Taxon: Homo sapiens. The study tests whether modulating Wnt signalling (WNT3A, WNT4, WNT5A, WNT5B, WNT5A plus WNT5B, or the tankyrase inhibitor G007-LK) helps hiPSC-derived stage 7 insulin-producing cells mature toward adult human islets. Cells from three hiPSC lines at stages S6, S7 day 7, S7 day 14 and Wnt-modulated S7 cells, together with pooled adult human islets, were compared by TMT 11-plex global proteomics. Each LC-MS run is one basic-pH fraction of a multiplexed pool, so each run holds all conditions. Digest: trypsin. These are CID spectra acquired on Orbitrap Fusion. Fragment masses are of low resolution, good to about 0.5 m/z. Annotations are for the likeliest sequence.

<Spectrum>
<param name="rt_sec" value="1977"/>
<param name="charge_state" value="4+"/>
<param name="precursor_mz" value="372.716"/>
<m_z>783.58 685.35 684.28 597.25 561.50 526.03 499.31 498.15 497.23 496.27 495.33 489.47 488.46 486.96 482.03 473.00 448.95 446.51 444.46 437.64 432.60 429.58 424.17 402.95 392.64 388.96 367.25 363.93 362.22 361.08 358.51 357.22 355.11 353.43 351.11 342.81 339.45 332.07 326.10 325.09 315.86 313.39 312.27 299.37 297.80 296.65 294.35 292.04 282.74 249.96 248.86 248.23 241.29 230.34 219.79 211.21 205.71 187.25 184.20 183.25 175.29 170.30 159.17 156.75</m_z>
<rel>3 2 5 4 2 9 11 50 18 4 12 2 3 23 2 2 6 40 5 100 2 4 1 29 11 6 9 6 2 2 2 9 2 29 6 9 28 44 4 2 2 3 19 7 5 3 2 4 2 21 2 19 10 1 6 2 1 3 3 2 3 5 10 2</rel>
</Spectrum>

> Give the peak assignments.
{"y1+": 175.29, "y2+": 312.27, "y3+": 498.15, "y3++": 249.96, "y4+": 597.25, "y5+": 684.28, "y5++": 342.81, "y6+": 783.58, "y6++": 392.64, "y7++": 448.95, "y8++": 497.23, "y8+++": 332.07, "y9++": 526.03, "y10++": 561.50, "b1+": 367.25, "b3+": 495.33, "b3++": 248.23, "b5++": 353.43, "b6++": 402.95, "b7++": 446.51, "b8-H2O++": 486.96, "imm(W)": 159.17, "b3+ iso1": 496.27, "y3+ iso1": 499.31, "y5+ iso1": 685.35}

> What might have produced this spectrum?
* [TMT6plex]-HAGPIVSVWHR, 0.99

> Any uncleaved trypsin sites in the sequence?
No missed sites.

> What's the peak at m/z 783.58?
You are looking at y6+ at m/z 783.58, which corresponds to the last 6 residues (VSVWHR), charge 1+.